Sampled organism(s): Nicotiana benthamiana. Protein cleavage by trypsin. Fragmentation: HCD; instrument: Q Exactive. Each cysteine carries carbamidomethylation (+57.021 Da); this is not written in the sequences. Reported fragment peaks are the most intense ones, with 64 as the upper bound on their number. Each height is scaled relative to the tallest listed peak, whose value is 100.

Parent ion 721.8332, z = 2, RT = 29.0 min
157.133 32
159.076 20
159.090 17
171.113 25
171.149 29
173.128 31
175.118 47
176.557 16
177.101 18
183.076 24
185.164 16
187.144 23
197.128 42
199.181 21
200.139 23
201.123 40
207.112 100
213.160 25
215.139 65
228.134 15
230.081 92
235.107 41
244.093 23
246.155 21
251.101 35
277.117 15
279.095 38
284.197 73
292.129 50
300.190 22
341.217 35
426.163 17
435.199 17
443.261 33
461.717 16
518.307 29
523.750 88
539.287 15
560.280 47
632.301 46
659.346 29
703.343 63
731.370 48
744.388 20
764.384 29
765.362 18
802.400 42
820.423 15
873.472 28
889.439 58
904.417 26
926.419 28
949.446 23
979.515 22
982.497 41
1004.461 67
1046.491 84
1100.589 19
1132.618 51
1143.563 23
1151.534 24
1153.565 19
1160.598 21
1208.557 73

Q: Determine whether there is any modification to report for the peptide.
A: None to report.

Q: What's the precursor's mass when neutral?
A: 1441.652 Da, which is the difference m/z − 1.00728 multiplied by 2.

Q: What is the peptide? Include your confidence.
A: SFGFDSAVEEAQR (secure)

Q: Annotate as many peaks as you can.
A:
y(1) 175.118
a(2) 207.112
b(2) 235.107
b(3) 292.129
y(5) 632.301
y(6) 731.370
y(7) 802.400
y(8) 889.439
y(9) 1004.461
y(10) 1151.534
y(11) 1208.557

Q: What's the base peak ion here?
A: mz=207.112; ion=a(2); description=the first 2 residues (SF), charge 1+, minus CO

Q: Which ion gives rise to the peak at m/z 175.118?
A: The ion observed at m/z 175.118 is y(1). It represents the last residue (R), charge 1+.